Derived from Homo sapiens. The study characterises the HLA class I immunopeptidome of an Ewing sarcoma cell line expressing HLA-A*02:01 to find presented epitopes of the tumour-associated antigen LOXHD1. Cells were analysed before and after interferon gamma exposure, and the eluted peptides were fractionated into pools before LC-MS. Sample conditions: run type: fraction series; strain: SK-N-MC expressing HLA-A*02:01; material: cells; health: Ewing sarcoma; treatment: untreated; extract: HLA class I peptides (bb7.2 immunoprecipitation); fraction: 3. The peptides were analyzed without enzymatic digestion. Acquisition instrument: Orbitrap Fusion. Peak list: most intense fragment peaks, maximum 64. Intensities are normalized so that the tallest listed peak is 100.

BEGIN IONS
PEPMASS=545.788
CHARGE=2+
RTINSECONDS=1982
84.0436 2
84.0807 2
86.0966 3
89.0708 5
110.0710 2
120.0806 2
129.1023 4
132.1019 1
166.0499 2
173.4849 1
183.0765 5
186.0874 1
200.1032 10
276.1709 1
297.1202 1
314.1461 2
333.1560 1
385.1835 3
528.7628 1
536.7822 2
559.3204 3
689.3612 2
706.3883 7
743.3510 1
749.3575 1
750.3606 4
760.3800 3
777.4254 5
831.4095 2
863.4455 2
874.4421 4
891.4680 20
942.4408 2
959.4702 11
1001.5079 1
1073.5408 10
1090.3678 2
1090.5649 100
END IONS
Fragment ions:
84.0436 imm. Q-NH3
84.0807 imm. K-NH3
86.0966 imm. L/I
120.0806 imm. F
132.1019 y(1)
183.0765 b(2)-NH3
200.1032 b(2)
297.1202 b(3)-NH3
314.1461 b(3)
333.1560 int. NAF
385.1835 b(4)
536.7822 precursor-H2O 2+
559.3204 y(5)
689.3612 y(6)-NH3
706.3883 y(6)
777.4254 y(7)
831.4095 b(8)
874.4421 y(8)-NH3
891.4680 y(8)
942.4408 b(9)-NH3
959.4702 b(9)
1090.5649 precursor
Likeliest peptide: AQNAFKGNQI (99%)
Formula: C47H75N15O15
Calculated mass: 1089.5567 Da
Share of listed intensity explained: 82%
Backbone bonds with an ion: 6 of 9
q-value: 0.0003
Organism: Homo sapiens
Stretches of unproven order: A1-Q2, K6-N8